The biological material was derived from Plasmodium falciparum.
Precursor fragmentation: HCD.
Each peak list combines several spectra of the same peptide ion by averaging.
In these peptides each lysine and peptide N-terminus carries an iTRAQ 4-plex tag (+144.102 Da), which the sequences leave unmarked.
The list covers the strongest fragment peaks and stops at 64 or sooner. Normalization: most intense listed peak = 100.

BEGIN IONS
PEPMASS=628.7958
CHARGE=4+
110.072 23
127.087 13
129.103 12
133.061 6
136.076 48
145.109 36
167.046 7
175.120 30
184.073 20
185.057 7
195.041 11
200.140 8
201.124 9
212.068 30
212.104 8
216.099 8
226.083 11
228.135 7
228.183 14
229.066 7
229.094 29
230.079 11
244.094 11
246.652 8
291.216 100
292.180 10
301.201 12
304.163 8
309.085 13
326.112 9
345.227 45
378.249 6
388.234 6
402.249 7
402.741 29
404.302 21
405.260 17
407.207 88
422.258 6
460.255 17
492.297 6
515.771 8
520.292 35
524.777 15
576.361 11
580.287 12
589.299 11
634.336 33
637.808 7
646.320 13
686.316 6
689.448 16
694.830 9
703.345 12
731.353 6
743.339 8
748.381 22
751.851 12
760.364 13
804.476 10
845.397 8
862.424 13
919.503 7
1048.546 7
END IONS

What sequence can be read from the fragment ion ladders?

From precursor m/z 628.7958 and charge 4+, the neutral mass comes to 2511.154 Da.

Reading from the C-terminal end, the y series starts at water plus a proton (19.018):
y1 175.120: +156.102 = R
y2 304.163: +129.043 = E
y3 576.361: +272.198 = K(+144.10)
y4 689.448: +113.087 = L/I
y5 804.476: +115.028 = D
y6 919.503: +115.027 = D
y7 1048.546: +129.043 = E
Whole peptide (MH+) minus the last y ion: 1463.62 = a stretch of undetermined residues

b series, N-terminal residue first, counted from a proton (1.007):
b1 292.180: +291.173 = F with the terminal +144.10
b2 407.207: +115.027 = D
b3 520.292: +113.085 = L/I
b4 634.336: +114.044 = N
b5 748.381: +114.045 = N
b6 862.424: +114.043 = N

Between the cleavages of b 862.424 and y 1048.546, by the precursor mass: 602.20 = a stretch of undetermined residues

Together the steps give FDLNNN{602.20}EDDLKER, with each open stretch written as its mass. L is written for L/I.

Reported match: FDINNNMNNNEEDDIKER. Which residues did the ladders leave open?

602.20: MNNNE, 602.212 by calculation
Peptide mass: 2511.154 Da (calculated).

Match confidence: 99%
Assigned peaks:
mz,ion
407.207,b2
345.227,y4(2+)
145.109,tag ion
520.292,b3
634.336,b4
175.120,y1
229.094,int(NN)
402.741,y5(2+)
748.381,b5
460.255,y6(2+)
689.448,y4
524.777,y7(2+)
760.364,y11(2+)
862.424,b6
646.320,y9(2+)
751.851,y11-NH3(2+)
703.345,y10(2+)
576.361,y3
589.299,y8(2+)
244.094,int(NE)
226.083,int(NE-H2O)
292.180,b1
804.476,y5
694.830,y10-NH3(2+)
845.397,b6-NH3
200.140,int(IN-CO)
515.771,y7-H2O(2+)
216.099,int(NE-CO)
304.163,y2
228.135,int(IN)
402.249,int(KE)
919.503,y6
637.808,y9-NH3(2+)
1048.546,y7
492.297,a3
731.353,b5-NH3